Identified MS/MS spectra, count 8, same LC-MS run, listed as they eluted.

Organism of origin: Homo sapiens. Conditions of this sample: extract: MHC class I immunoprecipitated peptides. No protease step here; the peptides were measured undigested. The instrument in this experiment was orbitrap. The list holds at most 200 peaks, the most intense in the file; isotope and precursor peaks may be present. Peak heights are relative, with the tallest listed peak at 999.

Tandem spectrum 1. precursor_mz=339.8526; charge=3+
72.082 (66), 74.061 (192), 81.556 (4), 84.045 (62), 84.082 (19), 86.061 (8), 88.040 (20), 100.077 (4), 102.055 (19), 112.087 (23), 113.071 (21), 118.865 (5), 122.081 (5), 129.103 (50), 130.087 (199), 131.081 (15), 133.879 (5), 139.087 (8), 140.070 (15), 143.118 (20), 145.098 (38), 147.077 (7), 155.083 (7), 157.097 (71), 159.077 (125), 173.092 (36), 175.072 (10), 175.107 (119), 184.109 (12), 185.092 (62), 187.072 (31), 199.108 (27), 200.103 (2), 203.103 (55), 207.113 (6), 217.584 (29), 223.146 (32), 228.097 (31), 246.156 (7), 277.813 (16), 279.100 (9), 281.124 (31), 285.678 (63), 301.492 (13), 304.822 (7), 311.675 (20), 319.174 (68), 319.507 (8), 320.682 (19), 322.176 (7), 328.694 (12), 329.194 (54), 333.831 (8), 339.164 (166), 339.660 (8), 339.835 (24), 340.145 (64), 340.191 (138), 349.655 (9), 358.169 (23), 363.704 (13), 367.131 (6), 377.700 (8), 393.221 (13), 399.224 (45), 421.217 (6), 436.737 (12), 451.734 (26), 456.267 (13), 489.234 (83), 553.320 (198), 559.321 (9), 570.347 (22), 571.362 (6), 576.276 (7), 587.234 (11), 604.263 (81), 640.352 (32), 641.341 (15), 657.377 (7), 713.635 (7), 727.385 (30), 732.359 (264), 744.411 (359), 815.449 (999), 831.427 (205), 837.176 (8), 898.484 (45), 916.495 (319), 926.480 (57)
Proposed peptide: TTASSPARAR, probability 98%
Chemical formula: C40H72N16O15
Monoisotopic mass: 1016.5363 Da
Protein: Bromodomain adjacent to zinc finger domain protein 2A (BAZ2A, Q9UIF9)
Residues whose order the peaks leave open: P6-R8, A9-R10
Peak assignments:
mz,ion
74.06,a1
112.09,immonium R-NH3
131.08,internal AS-CO
145.10,internal TA-CO
147.08,internal SS-CO
155.08,internal TA-H2O
159.08,internal AS
173.09,internal TA
175.07,internal SS
175.11,a2
185.09,b2-H2O
203.10,b2
246.16,y2
285.68,y5++
320.68,y6-NH3++
329.19,y6++
363.70,y7-H2O++
377.70,b8-H2O++
399.22,y8-H2O++
456.27,y4-NH3
553.32,y5-NH3
570.35,y5
640.35,y6-NH3
657.38,y6
727.39,y7-NH3
744.41,y7
815.45,y8
898.48,y9-H2O
916.50,y9

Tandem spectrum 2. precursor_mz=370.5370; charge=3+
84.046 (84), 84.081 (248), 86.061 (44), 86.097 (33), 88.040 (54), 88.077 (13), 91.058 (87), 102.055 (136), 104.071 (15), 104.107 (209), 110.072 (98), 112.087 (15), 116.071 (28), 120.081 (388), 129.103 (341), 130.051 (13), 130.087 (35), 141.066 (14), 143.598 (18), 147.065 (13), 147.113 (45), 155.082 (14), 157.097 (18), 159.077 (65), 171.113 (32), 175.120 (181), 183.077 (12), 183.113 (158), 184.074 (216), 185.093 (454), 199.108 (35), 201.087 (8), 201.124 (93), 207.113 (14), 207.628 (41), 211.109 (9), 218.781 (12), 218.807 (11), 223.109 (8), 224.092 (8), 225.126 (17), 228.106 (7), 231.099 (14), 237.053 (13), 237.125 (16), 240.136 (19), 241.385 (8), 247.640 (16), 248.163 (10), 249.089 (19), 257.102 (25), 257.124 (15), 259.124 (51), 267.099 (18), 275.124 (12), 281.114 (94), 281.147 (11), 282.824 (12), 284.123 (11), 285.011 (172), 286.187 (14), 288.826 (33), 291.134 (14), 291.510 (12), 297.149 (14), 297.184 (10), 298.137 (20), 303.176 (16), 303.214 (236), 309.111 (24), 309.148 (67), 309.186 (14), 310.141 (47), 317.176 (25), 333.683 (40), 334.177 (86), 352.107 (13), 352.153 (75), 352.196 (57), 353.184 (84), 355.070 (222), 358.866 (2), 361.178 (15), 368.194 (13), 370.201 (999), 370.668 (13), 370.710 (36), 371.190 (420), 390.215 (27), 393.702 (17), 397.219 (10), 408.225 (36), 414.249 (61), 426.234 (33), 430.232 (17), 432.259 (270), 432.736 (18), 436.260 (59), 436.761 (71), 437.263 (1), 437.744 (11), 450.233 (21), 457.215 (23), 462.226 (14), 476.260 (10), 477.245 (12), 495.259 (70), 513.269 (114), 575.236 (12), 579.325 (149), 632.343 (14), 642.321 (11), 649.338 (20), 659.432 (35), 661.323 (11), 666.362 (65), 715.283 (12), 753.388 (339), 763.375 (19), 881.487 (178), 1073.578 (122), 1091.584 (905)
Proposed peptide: EVKSSFEKR, probability 99%
Chemical formula: C48H80N14O16
Monoisotopic mass: 1108.5877 Da
Protein: U3 small nucleolar ribonucleoprotein protein MPP10 (MPHOSPH10, O00566)
Residues whose order the peaks leave open: E1-V2
Peak assignments:
mz,ion
84.05,immonium E-H2O
84.08,immonium K-NH3
102.06,a1
112.09,immonium R-NH3
120.08,immonium F
143.60,y2-NH3++
175.12,y1
201.12,a2
207.63,y3-H2O++
211.11,b2-H2O
286.19,y2-NH3
303.21,y2
333.68,y5++
368.19,y6-H2O++
414.25,y3-H2O
426.23,b4-H2O
432.26,y3
432.74,y7-NH3++
450.23,internal KSSF
513.27,b5-H2O
579.33,y4
649.34,y5-NH3
661.32,b6-NH3
666.36,y5
753.39,y6
881.49,y7

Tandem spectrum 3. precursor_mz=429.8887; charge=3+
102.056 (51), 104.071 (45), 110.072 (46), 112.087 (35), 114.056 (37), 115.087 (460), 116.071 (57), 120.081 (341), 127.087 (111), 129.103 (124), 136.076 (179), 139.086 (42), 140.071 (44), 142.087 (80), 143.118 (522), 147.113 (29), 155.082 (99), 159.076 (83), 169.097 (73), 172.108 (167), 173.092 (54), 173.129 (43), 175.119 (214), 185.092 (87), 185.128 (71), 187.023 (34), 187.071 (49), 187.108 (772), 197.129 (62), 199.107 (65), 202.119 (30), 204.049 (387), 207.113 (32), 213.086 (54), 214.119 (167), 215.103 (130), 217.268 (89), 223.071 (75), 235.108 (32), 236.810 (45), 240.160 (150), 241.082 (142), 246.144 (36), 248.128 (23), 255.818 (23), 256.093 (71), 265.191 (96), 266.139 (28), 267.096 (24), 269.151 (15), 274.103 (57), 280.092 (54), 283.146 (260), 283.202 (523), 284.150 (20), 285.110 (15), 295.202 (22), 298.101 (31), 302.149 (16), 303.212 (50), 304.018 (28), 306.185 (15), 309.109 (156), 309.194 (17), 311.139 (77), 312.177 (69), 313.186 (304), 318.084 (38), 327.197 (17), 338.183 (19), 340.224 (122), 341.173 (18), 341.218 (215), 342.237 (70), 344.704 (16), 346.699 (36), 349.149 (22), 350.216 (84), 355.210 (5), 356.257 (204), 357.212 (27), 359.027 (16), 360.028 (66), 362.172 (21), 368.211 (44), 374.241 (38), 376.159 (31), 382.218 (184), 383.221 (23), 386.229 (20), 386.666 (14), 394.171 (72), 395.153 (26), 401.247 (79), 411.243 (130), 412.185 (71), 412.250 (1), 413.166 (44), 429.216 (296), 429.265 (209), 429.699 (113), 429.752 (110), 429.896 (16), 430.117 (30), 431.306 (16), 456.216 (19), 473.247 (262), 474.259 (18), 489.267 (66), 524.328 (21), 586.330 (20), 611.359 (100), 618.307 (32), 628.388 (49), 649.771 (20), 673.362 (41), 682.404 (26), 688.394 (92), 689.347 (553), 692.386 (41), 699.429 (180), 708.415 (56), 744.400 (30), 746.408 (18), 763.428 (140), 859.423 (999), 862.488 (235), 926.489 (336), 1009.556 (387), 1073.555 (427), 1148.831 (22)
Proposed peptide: DVFYANM[Oxidation]KKR, probability 98%
Chemical formula: C57H90N16O16S
Monoisotopic mass: 1286.6441 Da
Protein: Protein mono-ADP-ribosyltransferase PARP14 (PARP14, Q460N5)
Residues whose order the peaks leave open: D1-V2, N6-K8
Peak assignments:
mz,ion
112.09,immonium R-NH3
120.08,immonium F
136.08,immonium Y
175.12,y1
187.11,a2
215.10,b2
303.21,y2
338.18,y5-NH3++
346.70,y5++
349.15,internal YAN
350.22,y6-CH4SO++
362.17,b3
382.22,y6++
628.39,y5-CH4SO
692.39,y5
699.43,y6-CH4SO
746.41,y6-NH3
763.43,y6
862.49,y7-CH4SO
926.49,y7
1009.56,y8-CH4SO
1073.56,y8

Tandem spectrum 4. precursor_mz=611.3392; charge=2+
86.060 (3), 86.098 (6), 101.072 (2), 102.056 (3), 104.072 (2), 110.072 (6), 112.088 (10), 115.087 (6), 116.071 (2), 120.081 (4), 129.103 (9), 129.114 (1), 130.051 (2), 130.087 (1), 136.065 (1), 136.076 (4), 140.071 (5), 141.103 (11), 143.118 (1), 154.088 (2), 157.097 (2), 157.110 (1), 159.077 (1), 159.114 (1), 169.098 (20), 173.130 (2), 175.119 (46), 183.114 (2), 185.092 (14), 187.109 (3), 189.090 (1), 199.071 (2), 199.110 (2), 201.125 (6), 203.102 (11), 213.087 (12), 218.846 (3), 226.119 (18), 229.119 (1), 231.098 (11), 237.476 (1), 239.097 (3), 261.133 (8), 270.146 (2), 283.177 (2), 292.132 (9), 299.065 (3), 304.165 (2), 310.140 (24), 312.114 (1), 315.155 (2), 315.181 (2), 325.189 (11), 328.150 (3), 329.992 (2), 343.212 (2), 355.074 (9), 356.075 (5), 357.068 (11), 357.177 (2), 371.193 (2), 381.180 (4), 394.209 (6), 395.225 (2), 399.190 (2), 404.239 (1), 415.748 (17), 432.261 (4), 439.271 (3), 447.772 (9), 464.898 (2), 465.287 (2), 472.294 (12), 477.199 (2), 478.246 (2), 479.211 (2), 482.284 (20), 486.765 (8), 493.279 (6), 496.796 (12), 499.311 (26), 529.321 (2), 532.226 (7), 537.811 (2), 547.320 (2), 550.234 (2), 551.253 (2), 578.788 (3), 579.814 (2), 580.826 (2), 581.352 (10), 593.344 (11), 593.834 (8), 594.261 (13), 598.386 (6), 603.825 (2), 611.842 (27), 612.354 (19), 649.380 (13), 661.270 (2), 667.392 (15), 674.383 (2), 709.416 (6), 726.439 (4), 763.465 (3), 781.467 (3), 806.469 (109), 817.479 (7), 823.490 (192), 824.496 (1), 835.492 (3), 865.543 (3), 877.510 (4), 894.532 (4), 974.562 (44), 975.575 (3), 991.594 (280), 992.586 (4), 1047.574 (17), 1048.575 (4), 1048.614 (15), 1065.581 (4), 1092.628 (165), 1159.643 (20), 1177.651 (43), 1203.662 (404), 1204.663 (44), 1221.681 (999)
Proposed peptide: ETPAPQVPARR, probability 99%
Chemical formula: C52H88N18O16
Monoisotopic mass: 1220.6626 Da
Protein: ProSAAS (PCSK1N, Q9UHG2)
Residues whose order the peaks leave open: P8-R10
Peak assignments:
mz,ion
101.07,immonium Q
102.06,a1
112.09,immonium R-NH3
129.11,immonium R
157.11,y1-H2O
175.12,y1
203.10,a2
213.09,b2-H2O
231.10,b2
270.15,internal TPA
310.14,b3-H2O
325.19,internal PQV
328.15,b3
371.19,a4
381.18,b4-H2O
394.21,internal PAPQ
399.19,b4
447.77,y8++
482.28,y4-NH3
493.28,internal PAPQV
499.31,y4
537.81,y10-H2O++
581.35,y5-NH3
598.39,y5
649.38,internal PQVPAR
709.42,y6-NH3
726.44,y6
806.47,y7-NH3
823.49,y7
824.50,y7 iso1
877.51,y8-NH3
894.53,y8
974.56,y9-NH3
991.59,y9
1047.57,b10
1048.58,b10 iso1
1092.63,y10
1221.68,prec

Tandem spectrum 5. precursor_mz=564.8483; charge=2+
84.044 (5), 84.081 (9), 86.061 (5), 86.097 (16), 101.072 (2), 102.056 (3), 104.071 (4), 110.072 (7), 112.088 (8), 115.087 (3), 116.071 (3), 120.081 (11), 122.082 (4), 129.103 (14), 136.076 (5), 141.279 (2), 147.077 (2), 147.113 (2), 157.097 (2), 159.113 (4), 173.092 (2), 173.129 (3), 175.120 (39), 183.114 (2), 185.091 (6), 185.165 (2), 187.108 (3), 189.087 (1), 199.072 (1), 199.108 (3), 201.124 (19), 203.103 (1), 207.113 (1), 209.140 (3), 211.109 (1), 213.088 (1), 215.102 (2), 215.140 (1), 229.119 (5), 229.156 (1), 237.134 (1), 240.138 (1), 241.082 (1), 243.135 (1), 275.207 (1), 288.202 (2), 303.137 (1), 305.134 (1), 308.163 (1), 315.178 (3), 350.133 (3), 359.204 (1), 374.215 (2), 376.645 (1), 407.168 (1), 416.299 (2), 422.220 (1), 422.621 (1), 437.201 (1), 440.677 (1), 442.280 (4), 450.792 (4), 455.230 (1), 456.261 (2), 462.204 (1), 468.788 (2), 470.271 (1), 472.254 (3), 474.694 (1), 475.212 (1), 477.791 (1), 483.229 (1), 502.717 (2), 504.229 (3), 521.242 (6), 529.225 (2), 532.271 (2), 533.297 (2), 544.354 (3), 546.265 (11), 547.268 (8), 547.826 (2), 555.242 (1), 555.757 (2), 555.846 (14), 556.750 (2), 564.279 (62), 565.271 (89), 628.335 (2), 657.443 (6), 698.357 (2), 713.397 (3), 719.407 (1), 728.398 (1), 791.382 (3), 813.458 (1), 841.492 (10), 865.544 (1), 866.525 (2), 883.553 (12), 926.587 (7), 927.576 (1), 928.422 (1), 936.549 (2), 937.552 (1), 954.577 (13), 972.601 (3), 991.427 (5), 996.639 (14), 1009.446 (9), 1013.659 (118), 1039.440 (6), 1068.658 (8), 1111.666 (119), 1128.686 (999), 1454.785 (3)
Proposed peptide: DISRIQKIR, probability 90%
Chemical formula: C48H89N17O14
Monoisotopic mass: 1127.6775 Da
Protein: Eukaryotic translation initiation factor 2-alpha kinase 1 (EIF2AK1, Q9BQI3)
Residues whose order the peaks leave open: S3-R4
Peak assignments:
mz,ion
84.04,immonium Q-NH3
84.08,immonium K-NH3
86.10,immonium L/I
101.07,immonium Q
112.09,immonium R-NH3
175.12,y1
201.12,a2
211.11,b2-H2O
229.12,b2
288.20,y2
416.30,y3
442.28,y7-NH3++
450.79,y7++
455.23,b4-NH3
468.79,b8-H2O++
472.25,b4
477.79,b8++
544.35,y4
555.85,prec-H2O++
657.44,y5
713.40,b6
841.49,b7
883.55,y7-NH3
936.55,b8-H2O
937.55,b8-H2O iso1
954.58,b8
996.64,y8-NH3
1013.66,y8
1128.69,prec

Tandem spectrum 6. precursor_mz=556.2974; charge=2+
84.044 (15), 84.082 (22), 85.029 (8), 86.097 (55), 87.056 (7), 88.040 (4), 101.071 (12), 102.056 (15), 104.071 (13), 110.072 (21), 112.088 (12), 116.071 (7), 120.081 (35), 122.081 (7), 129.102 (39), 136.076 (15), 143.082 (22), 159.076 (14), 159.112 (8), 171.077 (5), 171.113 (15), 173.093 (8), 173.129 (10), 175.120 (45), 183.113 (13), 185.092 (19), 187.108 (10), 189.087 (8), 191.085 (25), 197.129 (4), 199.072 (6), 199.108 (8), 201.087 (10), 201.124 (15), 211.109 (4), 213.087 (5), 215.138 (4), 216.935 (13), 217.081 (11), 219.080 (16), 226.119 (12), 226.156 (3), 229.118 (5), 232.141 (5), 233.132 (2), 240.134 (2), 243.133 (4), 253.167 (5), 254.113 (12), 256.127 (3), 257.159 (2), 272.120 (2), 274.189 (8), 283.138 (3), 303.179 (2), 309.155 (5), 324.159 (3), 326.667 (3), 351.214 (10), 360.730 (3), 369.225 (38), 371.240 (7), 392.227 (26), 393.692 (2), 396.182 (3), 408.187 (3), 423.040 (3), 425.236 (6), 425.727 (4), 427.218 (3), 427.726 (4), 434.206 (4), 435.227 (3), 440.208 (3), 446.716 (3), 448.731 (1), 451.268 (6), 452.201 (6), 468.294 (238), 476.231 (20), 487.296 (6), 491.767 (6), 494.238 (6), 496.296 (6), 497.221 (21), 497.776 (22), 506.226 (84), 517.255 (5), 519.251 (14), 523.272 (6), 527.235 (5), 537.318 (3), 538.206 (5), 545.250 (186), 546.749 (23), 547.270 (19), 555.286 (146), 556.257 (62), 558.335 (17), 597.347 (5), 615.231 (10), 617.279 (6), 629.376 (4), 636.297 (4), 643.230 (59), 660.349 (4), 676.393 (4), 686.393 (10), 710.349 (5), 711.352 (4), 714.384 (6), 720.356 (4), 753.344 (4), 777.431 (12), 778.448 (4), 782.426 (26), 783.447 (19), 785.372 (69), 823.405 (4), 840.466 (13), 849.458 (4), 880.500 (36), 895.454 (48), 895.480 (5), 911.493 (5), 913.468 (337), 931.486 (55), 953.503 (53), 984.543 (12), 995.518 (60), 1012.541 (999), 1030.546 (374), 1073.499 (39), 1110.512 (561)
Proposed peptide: EAAGPGAAALQR, probability 90%
Chemical formula: C46H78N16O16
Monoisotopic mass: 1110.5782 Da
Protein: BTB/POZ domain-containing protein 2 (BTBD2, Q9BX70)
Residues whose order the peaks leave open: E1-A2, A9-L10
Peak assignments:
mz,ion
84.04,immonium E-H2O
86.10,immonium L/I
101.07,immonium Q
102.06,a1
112.09,immonium R-NH3
173.09,a2
175.12,y1
201.09,b2
254.11,b3-H2O
272.12,b3
303.18,y2
392.23,y8++
408.19,b5-H2O
487.30,y4
558.34,y5
629.38,y6
686.39,y7
783.45,y8
840.47,y9

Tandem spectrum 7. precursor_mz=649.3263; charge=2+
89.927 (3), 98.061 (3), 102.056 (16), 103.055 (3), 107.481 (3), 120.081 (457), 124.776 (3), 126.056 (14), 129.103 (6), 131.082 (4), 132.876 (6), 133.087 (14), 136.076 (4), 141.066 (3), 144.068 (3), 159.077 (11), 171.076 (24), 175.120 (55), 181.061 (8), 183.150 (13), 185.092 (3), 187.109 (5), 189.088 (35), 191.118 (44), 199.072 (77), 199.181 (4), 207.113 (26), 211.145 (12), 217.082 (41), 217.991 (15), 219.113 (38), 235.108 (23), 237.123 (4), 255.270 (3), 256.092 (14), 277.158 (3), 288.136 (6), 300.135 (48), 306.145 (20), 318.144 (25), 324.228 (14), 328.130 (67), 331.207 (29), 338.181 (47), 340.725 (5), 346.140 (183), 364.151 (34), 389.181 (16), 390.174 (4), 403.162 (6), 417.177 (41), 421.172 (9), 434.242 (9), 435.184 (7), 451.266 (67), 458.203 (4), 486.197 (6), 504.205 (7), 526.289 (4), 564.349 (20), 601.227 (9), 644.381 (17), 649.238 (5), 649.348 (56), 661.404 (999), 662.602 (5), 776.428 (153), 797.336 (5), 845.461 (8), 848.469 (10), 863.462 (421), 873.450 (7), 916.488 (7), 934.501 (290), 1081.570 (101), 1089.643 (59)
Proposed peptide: ESFASDPILYR, probability 99%
Chemical formula: C59H88N14O19
Monoisotopic mass: 1296.6350 Da
Protein: Pyruvate kinase PKM (PKM, P14618)
Residues whose order the peaks leave open: E1-S2
Peak assignments:
mz,ion
102.06,a1
120.08,immonium F
131.08,internal AS-CO
136.08,immonium Y
141.07,internal AS-H2O
159.08,internal AS
175.12,y1
183.15,internal PI-CO
189.09,a2
191.12,internal FA-CO
199.07,b2-H2O
207.11,internal SF-CO
211.15,internal PI
217.08,b2
219.11,internal FA
235.11,internal SF
288.14,internal SFA-H2O
306.15,internal SFA
324.23,internal PIL
331.21,y5++
338.18,y2
346.14,b3-H2O
364.15,b3
417.18,b4-H2O
421.17,internal FASD
434.24,y3-NH3
435.18,b4
451.27,y3
504.21,b5-H2O
564.35,y4
644.38,y5-NH3
661.40,y5
776.43,y6
845.46,y7-H2O
863.46,y7
916.49,y8-H2O
934.50,y8
1081.57,y9

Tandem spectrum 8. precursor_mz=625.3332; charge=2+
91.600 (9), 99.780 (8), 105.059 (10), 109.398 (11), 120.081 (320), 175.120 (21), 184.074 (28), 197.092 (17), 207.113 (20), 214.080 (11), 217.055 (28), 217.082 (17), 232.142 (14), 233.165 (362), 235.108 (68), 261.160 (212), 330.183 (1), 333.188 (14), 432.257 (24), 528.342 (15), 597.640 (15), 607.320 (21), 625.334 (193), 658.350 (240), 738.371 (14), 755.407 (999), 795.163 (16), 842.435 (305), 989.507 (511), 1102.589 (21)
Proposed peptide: FLFSPPEVTGR, probability 99%
Chemical formula: C59H88N14O16
Monoisotopic mass: 1248.6503 Da
Protein: Transforming acidic coiled-coil-containing protein 3 (TACC3, Q9Y6A5)
Residues whose order the peaks leave open: P6-E7
Peak assignments:
mz,ion
120.08,immonium F
175.12,y1
207.11,internal FS-CO
232.14,y2
233.17,a2
235.11,internal FS
261.16,b2
333.19,y3
432.26,y4
625.33,prec++
658.35,y6
738.37,y7-NH3
755.41,y7
842.44,y8
989.51,y9
1102.59,y10